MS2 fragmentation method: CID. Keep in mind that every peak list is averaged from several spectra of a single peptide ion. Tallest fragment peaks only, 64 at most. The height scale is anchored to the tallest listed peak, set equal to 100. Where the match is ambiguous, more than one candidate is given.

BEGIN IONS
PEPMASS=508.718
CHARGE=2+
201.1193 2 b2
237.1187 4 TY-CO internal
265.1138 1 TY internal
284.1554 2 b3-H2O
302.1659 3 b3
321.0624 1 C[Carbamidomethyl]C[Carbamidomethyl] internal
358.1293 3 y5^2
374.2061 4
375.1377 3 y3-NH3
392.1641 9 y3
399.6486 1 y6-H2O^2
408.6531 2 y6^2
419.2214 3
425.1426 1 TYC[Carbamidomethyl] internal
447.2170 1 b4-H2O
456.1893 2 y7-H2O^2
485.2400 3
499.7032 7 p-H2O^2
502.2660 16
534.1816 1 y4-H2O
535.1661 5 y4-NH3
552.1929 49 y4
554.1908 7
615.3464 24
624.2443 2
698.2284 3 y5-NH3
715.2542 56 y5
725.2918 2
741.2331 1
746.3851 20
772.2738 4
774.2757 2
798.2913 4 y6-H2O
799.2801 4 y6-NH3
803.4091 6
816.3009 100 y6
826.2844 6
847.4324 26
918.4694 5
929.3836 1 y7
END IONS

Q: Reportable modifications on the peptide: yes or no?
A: Yes, this peptide carries carbamidomethylation on C5 and carbamidomethylation on C6.

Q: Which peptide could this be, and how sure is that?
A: SLTYC[Carbamidomethyl]C[Carbamidomethyl]GR
Probability: 99%
Alternatives: -